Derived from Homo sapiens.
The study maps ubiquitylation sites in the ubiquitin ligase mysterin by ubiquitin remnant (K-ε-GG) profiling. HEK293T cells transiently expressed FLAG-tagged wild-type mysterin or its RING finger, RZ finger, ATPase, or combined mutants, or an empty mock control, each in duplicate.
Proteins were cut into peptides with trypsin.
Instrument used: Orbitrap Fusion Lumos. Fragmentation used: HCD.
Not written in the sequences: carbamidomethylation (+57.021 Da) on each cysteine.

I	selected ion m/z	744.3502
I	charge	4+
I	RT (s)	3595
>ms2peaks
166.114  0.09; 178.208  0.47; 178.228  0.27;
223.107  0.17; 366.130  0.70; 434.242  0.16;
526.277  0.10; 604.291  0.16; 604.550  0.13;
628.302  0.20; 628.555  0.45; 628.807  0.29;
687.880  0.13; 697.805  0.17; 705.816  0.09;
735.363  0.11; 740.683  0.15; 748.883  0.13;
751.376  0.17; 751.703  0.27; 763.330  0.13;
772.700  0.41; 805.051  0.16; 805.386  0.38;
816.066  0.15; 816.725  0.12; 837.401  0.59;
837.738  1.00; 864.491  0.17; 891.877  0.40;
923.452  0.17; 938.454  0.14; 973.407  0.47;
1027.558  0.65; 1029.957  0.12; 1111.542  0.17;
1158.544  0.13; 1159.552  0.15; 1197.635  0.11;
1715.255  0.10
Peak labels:
m/z 166.114: y2++
m/z 748.883: y11++
m/z 923.452: y14++
m/z 1158.544: y18++
m/z 772.700: y18+++
m/z 805.051: y19+++
m/z 837.401: y20+++
m/z 366.130: b3
m/z 223.107: a2
m/z 805.386: y19+++ isotope
m/z 837.738: y20+++ isotope
Interpretation: SYDVPPPPM[+15.9949]EPDHPFYSNISK[+114.0429]DRR, 0.90
Mods: oxidation on M9 and a diglycine remnant of ubiquitin on K21 | Error: +0.0 ppm | Matched intensity: 39% | Bond coverage: 7 of 23